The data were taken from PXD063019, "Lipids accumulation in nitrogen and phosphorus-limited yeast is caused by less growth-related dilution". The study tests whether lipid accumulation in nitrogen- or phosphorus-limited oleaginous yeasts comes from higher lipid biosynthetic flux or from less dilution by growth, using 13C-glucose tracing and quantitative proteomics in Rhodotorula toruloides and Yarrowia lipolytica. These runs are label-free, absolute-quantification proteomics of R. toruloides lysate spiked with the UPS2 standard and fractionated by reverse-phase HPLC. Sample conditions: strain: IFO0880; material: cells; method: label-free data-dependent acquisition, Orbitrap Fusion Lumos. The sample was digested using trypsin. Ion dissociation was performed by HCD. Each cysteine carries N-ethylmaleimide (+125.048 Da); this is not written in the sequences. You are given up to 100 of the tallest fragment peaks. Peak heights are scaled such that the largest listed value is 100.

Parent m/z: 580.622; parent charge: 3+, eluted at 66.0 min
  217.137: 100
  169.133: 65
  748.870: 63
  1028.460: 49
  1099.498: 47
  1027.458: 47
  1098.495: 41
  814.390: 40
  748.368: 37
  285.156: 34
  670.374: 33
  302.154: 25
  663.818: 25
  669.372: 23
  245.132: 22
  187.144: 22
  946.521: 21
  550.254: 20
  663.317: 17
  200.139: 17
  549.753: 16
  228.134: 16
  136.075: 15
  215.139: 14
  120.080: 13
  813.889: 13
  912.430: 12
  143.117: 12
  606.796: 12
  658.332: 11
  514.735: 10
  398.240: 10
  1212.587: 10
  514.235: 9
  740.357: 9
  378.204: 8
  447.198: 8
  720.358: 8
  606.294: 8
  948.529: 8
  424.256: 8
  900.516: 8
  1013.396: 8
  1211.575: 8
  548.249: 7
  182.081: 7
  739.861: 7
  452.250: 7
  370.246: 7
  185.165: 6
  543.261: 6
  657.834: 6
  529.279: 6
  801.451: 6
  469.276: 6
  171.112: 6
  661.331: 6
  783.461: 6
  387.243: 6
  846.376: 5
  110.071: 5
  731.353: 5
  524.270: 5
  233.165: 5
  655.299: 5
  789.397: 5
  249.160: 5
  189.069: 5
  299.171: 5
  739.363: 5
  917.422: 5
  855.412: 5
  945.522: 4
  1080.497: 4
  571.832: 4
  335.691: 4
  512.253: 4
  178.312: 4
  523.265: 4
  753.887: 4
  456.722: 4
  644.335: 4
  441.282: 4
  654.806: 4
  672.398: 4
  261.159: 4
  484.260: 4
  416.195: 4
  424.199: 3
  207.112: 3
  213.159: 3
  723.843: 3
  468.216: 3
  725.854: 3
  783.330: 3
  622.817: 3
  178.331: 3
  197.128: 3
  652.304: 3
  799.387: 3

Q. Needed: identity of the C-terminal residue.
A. Y, tyrosine.

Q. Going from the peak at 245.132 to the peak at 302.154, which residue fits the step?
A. The step is 57.022; glycine (G) has residue mass 57.021 and matches it.

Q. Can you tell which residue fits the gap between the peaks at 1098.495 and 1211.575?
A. It works out to 113.080, which fits leucine or isoleucine (L/I) (residue mass 113.084).

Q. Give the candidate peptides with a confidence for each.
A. IMGLNLADGGHLTHGAY
Probability: 99%
Competing matches: none

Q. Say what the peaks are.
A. 110.071 (Imm-H), 136.075 (Imm-Y), 182.081 (y1), 217.137 (a2), 245.132 (b2), 285.156 (internal GLN), 299.171 (internal NLA), 302.154 (b3), 398.240 (internal GLNL), 416.195 (internal MGLN), 447.198 (y4), 456.722 (y9++), 512.253 (b5-NH3), 514.235 (y10++), 514.735 (y10++ iso1), 529.279 (b5), 548.249 (y5), 549.753 (y11++), 550.254 (y11++ iso1), 606.294 (y12++), 606.796 (y12++ iso1), 654.806 (y13-NH3++), 661.331 (y6), 663.317 (y13++), 663.818 (y13++ iso1), 739.363 (y15-H2O++), 739.861 (y15-NH3++), 740.357 (y15-NH3++ iso1), 748.368 (y15++), 748.870 (y15++ iso1), 813.889 (y16++), 855.412 (y8), 912.430 (y9), 1027.458 (y10), 1028.460 (y10 iso1), 1080.497 (y11-H2O), 1098.495 (y11), 1099.498 (y11 iso1), 1211.575 (y12), 1212.587 (y12 iso1)

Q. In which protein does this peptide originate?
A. glycine hydroxymethyltransferase (Rt10032_c12g4676, A0A511KJW0, Rhodotorula toruloides), residues 132 to 148; it is shared, with other genes numbering 2.

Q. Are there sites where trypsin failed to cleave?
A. No site was missed.

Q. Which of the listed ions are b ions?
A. b2, b3 and b5.